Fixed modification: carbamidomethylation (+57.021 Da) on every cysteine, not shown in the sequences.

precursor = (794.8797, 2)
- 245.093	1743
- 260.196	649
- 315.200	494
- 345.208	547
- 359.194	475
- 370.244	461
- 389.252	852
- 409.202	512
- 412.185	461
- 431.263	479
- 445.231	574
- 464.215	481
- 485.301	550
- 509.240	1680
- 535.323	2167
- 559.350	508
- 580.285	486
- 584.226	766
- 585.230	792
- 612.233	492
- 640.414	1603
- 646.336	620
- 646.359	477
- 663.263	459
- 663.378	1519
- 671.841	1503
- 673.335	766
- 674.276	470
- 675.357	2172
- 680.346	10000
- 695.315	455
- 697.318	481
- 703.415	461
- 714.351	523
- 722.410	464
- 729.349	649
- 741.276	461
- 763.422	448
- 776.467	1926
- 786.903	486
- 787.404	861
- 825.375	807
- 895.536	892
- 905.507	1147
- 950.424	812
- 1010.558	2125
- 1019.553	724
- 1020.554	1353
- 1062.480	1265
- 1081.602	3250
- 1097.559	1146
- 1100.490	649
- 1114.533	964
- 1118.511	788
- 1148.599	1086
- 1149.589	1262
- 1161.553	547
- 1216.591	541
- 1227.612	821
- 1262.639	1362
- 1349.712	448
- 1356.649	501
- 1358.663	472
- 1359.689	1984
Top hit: TENFNNFYTLTPK
Certainty: 90%
PTMs: none; Precursor mass error: -7.6 ppm; Share of listed intensity explained: 6%; Organism: Mus musculus; Order not fixed by the main ion series: T1-E2, N3-F4, N5-F7, T9-L10, T11-K13
Peak identities:
ion	m/z
y3	345.208
y5	559.350
y6	722.410
y9	1097.559
y10-17	1227.612
y11	1358.663
Apparently also in the isolation window: DIPNENELQFQIK (2+), giving y2 260.196, y4 535.323, y5 663.378, y6 776.467, y7 905.507, y8 1019.553, y10 1262.639, y11 1359.689

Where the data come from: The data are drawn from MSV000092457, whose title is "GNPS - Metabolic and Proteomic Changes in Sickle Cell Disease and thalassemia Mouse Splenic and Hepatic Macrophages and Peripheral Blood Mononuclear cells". Material from Mus musculus was analysed. Enzyme used for proteolysis: trypsin. Instrument for these spectra: timsTOF Pro 2.